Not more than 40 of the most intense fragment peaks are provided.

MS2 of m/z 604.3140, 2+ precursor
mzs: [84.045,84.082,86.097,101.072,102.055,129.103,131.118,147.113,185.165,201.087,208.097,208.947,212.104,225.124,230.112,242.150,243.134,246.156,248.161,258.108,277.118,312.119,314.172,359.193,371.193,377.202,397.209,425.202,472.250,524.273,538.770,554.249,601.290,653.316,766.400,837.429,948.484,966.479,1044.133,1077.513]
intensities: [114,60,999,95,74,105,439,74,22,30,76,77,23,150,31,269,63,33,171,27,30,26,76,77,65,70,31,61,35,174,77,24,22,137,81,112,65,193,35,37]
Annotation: 147.113 (y1 +K), 248.161 (y2 +T), 377.202 (y3 +E), 524.273 (y4 +F), 653.316 (y5 +E), 766.400 (y6 +L), 837.429 (y7 +A), 966.479 (y8 +E), 242.150 (b2 +LQ), 371.193 (b3 +E), 129.103 (y1-H2O), 359.193 (y3-H2O), 1077.513 (y9-NH3), 538.770 (y9-H2O^2), 225.124 (b2-NH3), 425.202 (b4-NH3), 201.087 (int. EA), 230.112 (int. QE-CO), 243.134 (int. LE), 258.108 (int. QE), 277.118 (int. EF), 314.172 (int. EAL), 84.045 (immonium E-H2O), 84.082 (immonium K-NH3), 86.097 (immonium L/I), 101.072 (immonium Q), 102.055 (immonium E)
Sequence: LQEALEFETK
Conf.: very high, 99%
Competing matches: n/a
Modified residues: none; Molecular formula: C54H86N12O19; Intensity explained: 79%; Backbone bonds with an ion: 8 of 9; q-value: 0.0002; Measured neutral mass: 1206.613 Da; Stretches of unproven order: L1-Q2

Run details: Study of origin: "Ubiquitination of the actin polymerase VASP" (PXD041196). Derived from Homo sapiens. The sample: strain: HEK293; material: immunoprecipitated Myc-VASP gel band; genotype: overexpression of Myc-tagged human VASP; treatment: MG-132; dose: 10 µM; time: 1 h; extract: Myc immunoprecipitation. Peptides were produced with trypsin as the protease. The measurements used Q Exactive HF as the mass spectrometer and HCD for fragmentation.